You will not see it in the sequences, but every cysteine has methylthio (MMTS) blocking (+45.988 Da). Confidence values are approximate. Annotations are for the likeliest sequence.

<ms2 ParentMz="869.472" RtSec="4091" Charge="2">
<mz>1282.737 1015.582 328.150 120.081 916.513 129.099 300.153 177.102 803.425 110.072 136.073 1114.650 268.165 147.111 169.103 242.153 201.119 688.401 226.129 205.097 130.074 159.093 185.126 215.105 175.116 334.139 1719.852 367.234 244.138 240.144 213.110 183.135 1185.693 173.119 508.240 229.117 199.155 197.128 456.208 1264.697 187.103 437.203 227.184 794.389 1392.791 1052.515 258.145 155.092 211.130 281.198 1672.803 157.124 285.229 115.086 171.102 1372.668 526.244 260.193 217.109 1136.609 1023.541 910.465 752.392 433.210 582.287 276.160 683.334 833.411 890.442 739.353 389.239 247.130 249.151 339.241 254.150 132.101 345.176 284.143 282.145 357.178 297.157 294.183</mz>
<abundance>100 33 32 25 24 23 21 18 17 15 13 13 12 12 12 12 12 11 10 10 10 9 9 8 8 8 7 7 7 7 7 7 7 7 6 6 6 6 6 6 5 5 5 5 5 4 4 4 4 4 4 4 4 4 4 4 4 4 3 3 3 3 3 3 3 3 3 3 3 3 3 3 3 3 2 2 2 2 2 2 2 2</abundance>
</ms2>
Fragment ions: 147.111 y1+, 260.193 y2+, 688.401 y7+, 803.425 y8+, 916.513 y9+, 1015.582 y10+, 1114.650 y11+, 1185.693 y12+, 1282.737 y13+, 328.150 b3+, 456.208 b4+, 1392.791 y14-H2O+, 300.153 a3+, 229.117 int(DL), 258.145 int(SGL), 268.165 int(PAV), 297.157 int(QPA), 357.178 int(DLQ), 367.234 int(PAVV)
Assignment: [Acetyl]-GDLQPAVVIDNGSGLIK
Confidence in the match: secure
Theoretical neutral mass: 1736.9309 Da | Bonds covered: 10 of 16 | Measured neutral mass: 1736.929 Da | Order not shown by the fragments: G1-L3, N11-L15

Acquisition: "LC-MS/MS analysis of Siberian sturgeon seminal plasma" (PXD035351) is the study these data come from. Sample organism: Acipenser baerii. Proteomic characterisation of seminal plasma from mature male Siberian sturgeon after hormone-induced spermiation, combining gel-free LC-MS/MS with 2DE and blue native/SDS-PAGE. There are no experimental groups; six males were sampled and each sample was acquired over several MS1 scan ranges. Conditions of this sample: material: seminal plasma; treatment: LH-RH injection. Proteins were digested with trypsin. Recorded on Orbitrap Exploris 480.